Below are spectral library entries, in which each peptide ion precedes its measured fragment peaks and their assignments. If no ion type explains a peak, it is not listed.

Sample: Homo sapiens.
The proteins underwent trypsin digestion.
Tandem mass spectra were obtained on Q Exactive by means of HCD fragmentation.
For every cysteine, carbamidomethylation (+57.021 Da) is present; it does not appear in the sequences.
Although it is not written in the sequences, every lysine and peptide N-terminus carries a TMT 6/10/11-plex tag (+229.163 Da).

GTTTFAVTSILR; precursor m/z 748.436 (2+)
120.08 29 F immonium
158.09 13 y1-17
175.12 72 y1
201.12 7 VT internal
230.17 100 intact tag
259.20 6 a1
271.18 19 y2-17
287.19 14 b1
288.20 11 y2
360.24 10 a2
388.24 15 b2
488.32 6 y4
489.29 9 b3
562.34 7 a4
572.32 6 b4-18
590.33 27 b4
688.43 5 y6
709.41 13 a5
719.39 6 b5-18
737.40 42 b5
739.43 23 parent-18^2
759.47 9 y7
808.44 71 b6
906.54 12 y8
907.51 27 b7
990.55 6 b8-18
1007.59 15 y9
1008.56 10 b8
1077.58 22 b9-18
1095.59 14 b9
1108.63 14 y10
1190.66 7 b10-18
1209.68 10 y11
How sure: confident, 99%

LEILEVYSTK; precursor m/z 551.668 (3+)
136.08 62 Y immonium
201.12 3 EV-28 internal
229.12 1 EV internal
230.17 37 intact tag
243.13 1 EI internal
315.26 8 a1
343.25 16 b1
359.25 1 y1-17
376.28 42 y1
444.30 6 a2
459.31 4 y2-18
472.30 61 b2
477.32 35 y2
546.34 4 y3-18
557.39 14 a3
564.36 66 y3
585.38 71 b3
670.47 7 a4
698.46 58 b4
709.41 7 y4-18
727.42 27 y4
799.51 11 a5
826.49 6 y5
827.51 100 b5
898.58 3 a6
926.58 15 b6
How sure: confident, 99%